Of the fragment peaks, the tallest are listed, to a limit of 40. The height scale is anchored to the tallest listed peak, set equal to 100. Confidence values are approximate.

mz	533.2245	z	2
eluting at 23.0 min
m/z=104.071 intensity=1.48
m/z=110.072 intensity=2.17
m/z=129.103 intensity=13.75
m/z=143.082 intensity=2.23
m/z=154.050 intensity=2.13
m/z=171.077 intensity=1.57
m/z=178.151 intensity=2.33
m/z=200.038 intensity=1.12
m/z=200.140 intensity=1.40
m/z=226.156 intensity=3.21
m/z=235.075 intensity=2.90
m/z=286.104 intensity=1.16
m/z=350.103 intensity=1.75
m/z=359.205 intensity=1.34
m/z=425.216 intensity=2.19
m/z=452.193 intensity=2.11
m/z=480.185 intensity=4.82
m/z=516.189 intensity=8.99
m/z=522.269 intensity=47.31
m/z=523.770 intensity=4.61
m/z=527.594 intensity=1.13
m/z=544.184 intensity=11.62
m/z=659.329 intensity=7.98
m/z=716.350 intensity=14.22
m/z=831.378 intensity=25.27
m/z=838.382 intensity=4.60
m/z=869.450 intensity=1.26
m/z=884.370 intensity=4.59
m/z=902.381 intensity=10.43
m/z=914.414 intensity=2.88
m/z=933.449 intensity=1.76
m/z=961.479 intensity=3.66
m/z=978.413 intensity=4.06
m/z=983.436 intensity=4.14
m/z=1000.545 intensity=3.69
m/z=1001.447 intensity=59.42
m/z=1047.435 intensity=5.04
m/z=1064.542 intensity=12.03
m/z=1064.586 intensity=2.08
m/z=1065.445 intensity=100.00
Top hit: SM(ox)DGHPSRY (prob. 99%)
Formula: C43H64N14O16S | Mass error: -0.1 ppm | Share of listed intensity explained: 63% | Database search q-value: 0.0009 | Protein: Protein argonaute-4 (AGO4, Q9HCK5) | Order taken from the database: S7-R8
Peak identities:
- 110.072: imm. H
- 171.077: b2-CH4SO
- 235.075: b2
- 286.104: b3-CH4SO
- 350.103: b3
- 425.216: y3
- 480.185: b5-CH4SO
- 516.189: a5
- 522.269: y4
- 544.184: b5
- 659.329: y5
- 716.350: y6
- 831.378: y7
- 884.370: b8
- 914.414: y8-CH4SO
- 978.413: y8
- 1065.445: prec

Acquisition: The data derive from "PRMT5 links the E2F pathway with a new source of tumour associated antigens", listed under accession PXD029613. Sampled organism(s): Homo sapiens. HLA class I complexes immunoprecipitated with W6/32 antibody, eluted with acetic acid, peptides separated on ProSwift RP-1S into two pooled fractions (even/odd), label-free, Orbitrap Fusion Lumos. Experimental condition: strain: HCT116; material: colon cancer cells. The peptides were measured without protease digestion. Tandem mass spectra were obtained on Orbitrap Fusion Lumos.